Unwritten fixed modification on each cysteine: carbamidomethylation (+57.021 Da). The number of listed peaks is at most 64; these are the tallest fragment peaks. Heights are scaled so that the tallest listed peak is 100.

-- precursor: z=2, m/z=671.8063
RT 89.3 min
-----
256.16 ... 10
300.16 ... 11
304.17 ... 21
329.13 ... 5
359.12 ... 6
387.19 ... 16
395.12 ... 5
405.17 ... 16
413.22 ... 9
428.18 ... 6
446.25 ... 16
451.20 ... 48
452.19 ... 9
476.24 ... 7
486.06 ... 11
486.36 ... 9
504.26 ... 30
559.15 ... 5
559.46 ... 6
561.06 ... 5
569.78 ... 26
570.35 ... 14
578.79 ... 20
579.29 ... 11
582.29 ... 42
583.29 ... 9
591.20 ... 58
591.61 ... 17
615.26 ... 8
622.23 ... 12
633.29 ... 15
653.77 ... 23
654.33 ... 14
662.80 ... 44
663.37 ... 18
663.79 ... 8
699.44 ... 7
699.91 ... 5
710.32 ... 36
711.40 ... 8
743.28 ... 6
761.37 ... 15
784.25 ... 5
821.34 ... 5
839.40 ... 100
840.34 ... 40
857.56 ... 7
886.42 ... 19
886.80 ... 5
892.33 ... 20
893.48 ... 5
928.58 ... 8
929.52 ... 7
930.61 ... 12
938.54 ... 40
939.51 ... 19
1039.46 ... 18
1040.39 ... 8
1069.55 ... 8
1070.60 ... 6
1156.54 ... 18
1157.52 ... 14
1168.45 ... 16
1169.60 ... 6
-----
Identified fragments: {"y2": 304.17, "y3": 451.20, "y4": 582.29, "y5": 710.32, "y6": 839.40, "y7": 938.54, "y8": 1069.55, "y9": 1156.54, "y9(2+)": 578.79, "y10(2+)": 622.23, "b4": 405.17, "b5": 504.26, "b6": 633.29, "b7": 761.37, "b8": 892.33, "b9": 1039.46, "b10": 1168.45, "y6-H2O": 821.34, "b3-H2O": 256.16, "b4-H2O": 387.19, "b6-H2O": 615.26, "b7-H2O": 743.28, "a5": 476.24, "prec-H2O(2+)": 662.80, "y3+i": 452.19, "y4+i": 583.29, "y5+i": 711.40, "y6+i": 840.34, "b8+i": 893.48, "y7+i": 939.51, "b9+i": 1040.39, "y8+i": 1070.60, "y9+i": 1157.52, "b10+i": 1169.60}
Match: VSSMVEQMFER - 0.99
PTMs: none; Chemical formula: C56H91N15O19S2; Monoisotopic mass: 1341.6057 Da; Precursor mass error: -5.7 ppm; Bonds covered: 10 of 10; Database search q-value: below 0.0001; Protein match: Uncharacterized protein (AB1Y20_003908, A0AB34J558); Species: Prymnesium parvum; Observed mass: 1341.598 Da

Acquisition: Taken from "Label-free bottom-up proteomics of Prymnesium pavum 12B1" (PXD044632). Sample source (organism): Prymnesium parvum. The proteins were cleaved with trypsin. How were the spectra acquired? On Orbitrap Fusion, using CID. Expect fragment mass errors of up to 0.5 m/z.